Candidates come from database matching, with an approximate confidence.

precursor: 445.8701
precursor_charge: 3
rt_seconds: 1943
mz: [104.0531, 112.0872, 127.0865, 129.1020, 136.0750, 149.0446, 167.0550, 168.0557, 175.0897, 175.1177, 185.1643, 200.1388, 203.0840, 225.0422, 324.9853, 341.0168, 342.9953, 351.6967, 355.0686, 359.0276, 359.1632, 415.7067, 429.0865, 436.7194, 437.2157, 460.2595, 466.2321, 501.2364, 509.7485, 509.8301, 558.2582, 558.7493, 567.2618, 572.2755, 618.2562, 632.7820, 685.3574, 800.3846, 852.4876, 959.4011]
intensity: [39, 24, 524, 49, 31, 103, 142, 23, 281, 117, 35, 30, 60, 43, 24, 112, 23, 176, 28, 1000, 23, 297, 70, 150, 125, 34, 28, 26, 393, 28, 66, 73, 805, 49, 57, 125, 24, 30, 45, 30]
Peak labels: 175.1177 y1; 460.2595 y3; 351.6967 y5(2+); 466.2321 y7(2+); 509.7485 y8(2+); 567.2618 y9(2+); 632.7820 y10(2+); 203.0840 b2; 572.2755 y4-NH3; 685.3574 y5-NH3; 800.3846 y6-NH3; 501.2364 y8-NH3(2+); 558.2582 y9-H2O(2+); 558.7493 y9-NH3(2+); 175.0897 a2; 104.0531 imm. M; 112.0872 imm. R-NH3
Shortlist: {"AMDSNDLERER": "confident"}
Mods: none
Molecular formula: C51H86N18O22S
Matched intensity: 44%
Bonds covered: 7 of 10
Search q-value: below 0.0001
Neutral mass: 1334.588 Da
Stretches of unproven order: N5-D6, L7-E8, R9-E10

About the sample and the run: The material is from Bacillus atrophaeus ATCC 9372. The peptides result from digestion with trypsin. Spectra from Q Exactive HF.